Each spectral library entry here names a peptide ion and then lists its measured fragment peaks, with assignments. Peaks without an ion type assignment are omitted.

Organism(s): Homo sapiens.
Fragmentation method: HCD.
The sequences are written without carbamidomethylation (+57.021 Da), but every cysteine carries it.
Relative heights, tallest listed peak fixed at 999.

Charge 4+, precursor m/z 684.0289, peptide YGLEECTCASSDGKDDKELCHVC
193.10 ... 165 <a2>, 221.09 ... 608 <b2>, 243.13 ... 204 <internal LE>, 259.09 ... 151 <internal EE>, 262.09 ... 138 <internal CT>, 278.12 ... 336 <y2>, 334.18 ... 190 <b3>, 415.17 ... 235 <y3>, 463.22 ... 221 <b4>, 530.73 ... 157 <y8²⁺>,
575.20 ... 213 <y4>, 592.26 ... 197 <b5>, 661.28 ... 200 <y17³⁺>, 680.80 ... 244 <y11²⁺>, 688.29 ... 175 <y5>, 714.62 ... 194 <y18³⁺>, 738.32 ... 217 <y12²⁺>, 757.62 ... 135 <y19³⁺>, 781.83 ... 340 <y13²⁺>, 817.33 ... 230 <y6>,
825.35 ... 999 <y14²⁺>, 851.87 ... 165 <y15-H2O²⁺>, 853.34 ... 142 <b7>, 857.34 ... 150 <y22³⁺>, 860.87 ... 641 <y15²⁺>, 940.88 ... 435 <y16²⁺>, 991.41 ... 309 <y17²⁺>, 1071.41 ... 204 <y18²⁺>, 1135.94 ... 148 <y19²⁺>
Match probability: 99%

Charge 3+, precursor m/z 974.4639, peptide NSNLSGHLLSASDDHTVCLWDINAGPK
202.08 ... 448 <b2>, 251.15 ... 327 <internal HL>, 301.19 ... 268 <y3>, 316.13 ... 315 <b3>, 372.22 ... 215 <y4>, 429.21 ... 208 <b4>, 486.27 ... 292 <y5>, 599.35 ... 435 <y6>, 710.32 ... 332 <b7>, 714.38 ... 373 <y7>,
774.86 ... 352 <b15²⁺>, 816.37 ... 214 <b16-H2O²⁺>, 823.41 ... 276 <b8>, 825.37 ... 304 <b16²⁺>, 865.90 ... 228 <b17-H2O²⁺>, 900.46 ... 520 <y8>, 968.47 ... 428 <precursor-H2O³⁺>, 968.80 ... 999 <precursor-NH3³⁺>, 993.45 ... 261 <y18²⁺>, 1013.54 ... 309 <y9>,
1050.00 ... 207 <y19²⁺>, 1050.50 ... 369 <y19²⁺ 13C>, 1106.54 ... 272 <y20²⁺>, 1162.03 ... 240 <b21²⁺>, 1173.57 ... 844 <y10>, 1247.10 ... 393 <y23²⁺>, 1272.64 ... 496 <y11>, 1373.67 ... 378 <y12>, 1411.64 ... 264 <b14>
Match probability: 99%

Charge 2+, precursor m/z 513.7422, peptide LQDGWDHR
110.07 ... 100 <imm. H>, 175.12 ... 273 <y1>, 225.12 ... 143 <b2-NH3>, 242.15 ... 214 <b2>, 244.09 ... 76 <internal QD>, 312.18 ... 999 <y2>, 427.20 ... 122 <y3>, 448.19 ... 131 <y7-H2O²⁺>, 448.69 ... 365 <y7-NH3²⁺>, 457.20 ... 84 <y7²⁺>,
670.30 ... 352 <y5>, 785.33 ... 851 <y6>, 896.36 ... 101 <y7-NH3>, 913.39 ... 83 <y7>
Match probability: 99%

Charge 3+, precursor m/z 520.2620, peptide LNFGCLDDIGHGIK
110.07 ... 281 <imm. H>, 120.08 ... 999 <imm. F>, 129.10 ... 122 <y1-H2O>, 130.09 ... 61 <y1-NH3>, 133.04 ... 201 <imm. C(cam)>, 147.11 ... 176 <y1>, 211.11 ... 223 <b2-NH3>, 218.06 ... 160 <internal GC>, 228.13 ... 327 <b2>, 234.12 ... 144 <internal NF-CO>,
246.13 ... 106 <internal CL-CO>, 262.12 ... 67 <internal NF>, 274.12 ... 110 <internal CL>, 317.22 ... 127 <y3>, 365.13 ... 189 <internal FGC>, 454.28 ... 61 <y4>, 511.30 ... 293 <y5>, 564.28 ... 116 <y10²⁺>, 592.79 ... 201 <y11²⁺>, 624.38 ... 191 <y6>,
666.32 ... 67 <y12²⁺>, 739.41 ... 197 <y7>, 854.44 ... 475 <y8>, 967.51 ... 258 <y9>, 1184.57 ... 133 <y11>
Match probability: 99%

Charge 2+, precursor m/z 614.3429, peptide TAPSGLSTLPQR
145.10 ... 154 <a2>, 157.10 ... 113 <internal PS-CO>, 173.09 ... 102 <b2>, 175.12 ... 155 <y1>, 185.09 ... 172 <internal PS>, 224.11 ... 69 <internal PSG-H2O>, 226.12 ... 36 <internal PQ>, 242.12 ... 125 <internal PSG>, 355.20 ... 136 <internal PSGL>, 383.21 ... 88 <y3-NH3>,
400.23 ... 354 <y3>, 415.26 ... 31 <internal LSTL>, 442.24 ... 44 <internal PSGLS>, 509.28 ... 32 <b6-H2O>, 513.32 ... 114 <y4>, 519.30 ... 81 <y10-H2O²⁺>, 527.29 ... 47 <b6>, 528.30 ... 999 <y10²⁺>, 563.82 ... 36 <y11²⁺>, 701.40 ... 534 <y6>,
814.49 ... 102 <y7>, 871.51 ... 399 <y8>, 940.53 ... 31 <y9-H2O>, 958.54 ... 439 <y9>, 1055.59 ... 263 <y10>
Match probability: 99%

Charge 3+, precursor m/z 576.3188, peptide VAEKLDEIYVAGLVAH
136.08 ... 999 <imm. Y>, 143.12 ... 140 <a2>, 156.08 ... 656 <y1>, 171.11 ... 139 <b2>, 227.11 ... 439 <y2>, 242.15 ... 147 <internal AGL>, 326.18 ... 135 <y3>, 341.22 ... 75 <internal VAGL>, 496.29 ... 438 <y5>, 567.32 ... 569 <y6>,
666.39 ... 236 <y7>, 785.41 ... 359 <b7>, 829.45 ... 125 <y8>, 898.49 ... 559 <b8>, 1061.55 ... 277 <b9>
Match probability: 99%